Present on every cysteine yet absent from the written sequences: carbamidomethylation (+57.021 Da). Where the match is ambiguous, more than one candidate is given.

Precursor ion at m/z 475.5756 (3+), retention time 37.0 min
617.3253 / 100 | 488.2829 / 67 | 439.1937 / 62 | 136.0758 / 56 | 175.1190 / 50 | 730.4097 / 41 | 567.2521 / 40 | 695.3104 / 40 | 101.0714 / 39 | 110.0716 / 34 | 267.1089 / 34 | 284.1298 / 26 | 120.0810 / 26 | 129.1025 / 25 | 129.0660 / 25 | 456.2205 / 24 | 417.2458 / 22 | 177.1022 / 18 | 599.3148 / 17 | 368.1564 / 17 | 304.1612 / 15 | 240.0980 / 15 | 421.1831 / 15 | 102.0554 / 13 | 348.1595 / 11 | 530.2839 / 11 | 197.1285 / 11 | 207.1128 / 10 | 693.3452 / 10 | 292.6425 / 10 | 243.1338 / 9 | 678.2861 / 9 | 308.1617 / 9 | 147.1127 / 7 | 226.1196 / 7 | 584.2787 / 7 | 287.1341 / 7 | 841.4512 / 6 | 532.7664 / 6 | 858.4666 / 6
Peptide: HETAQQLEALER
How sure: 99%
Modifications: none | Error: -0.4 ppm | Share of listed intensity explained: 70% | Bond coverage: 10 of 11 | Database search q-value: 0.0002 | Taxon: Felis catus | Measured neutral mass: 1423.705 Da | Order not shown by the fragments: H1-E2
Matched peaks:
* 617.3253 = y(5)
* 488.2829 = y(4)
* 439.1937 = b(4)
* 175.1190 = y(1)
* 730.4097 = y(6)
* 567.2521 = b(5)
* 695.3104 = b(6)
* 101.0714 = Imm-Q
* 110.0716 = Imm-H
* 267.1089 = b(2)
* 284.1298 = b(5) 2+
* 417.2458 = y(3)
* 599.3148 = y(5)-H2O
* 368.1564 = b(3)
* 304.1612 = y(2)
* 421.1831 = b(4)-H2O
* 102.0554 = Imm-E
* 348.1595 = b(6) 2+
* 243.1338 = LE internal
* 678.2861 = b(6)-NH3
* 287.1341 = y(2)-NH3
* 858.4666 = y(7)

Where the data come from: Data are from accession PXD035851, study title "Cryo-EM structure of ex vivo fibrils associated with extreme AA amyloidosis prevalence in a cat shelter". The biological source of the sample is Felis catus. Sample conditions: strain: domestic short hair; material: kidney; health: AA amyloidosis with renal failure; setting: animal shelter. Peptides were generated by digestion with trypsin. Spectra were acquired by HCD fragmentation; the instrument was Q Exactive.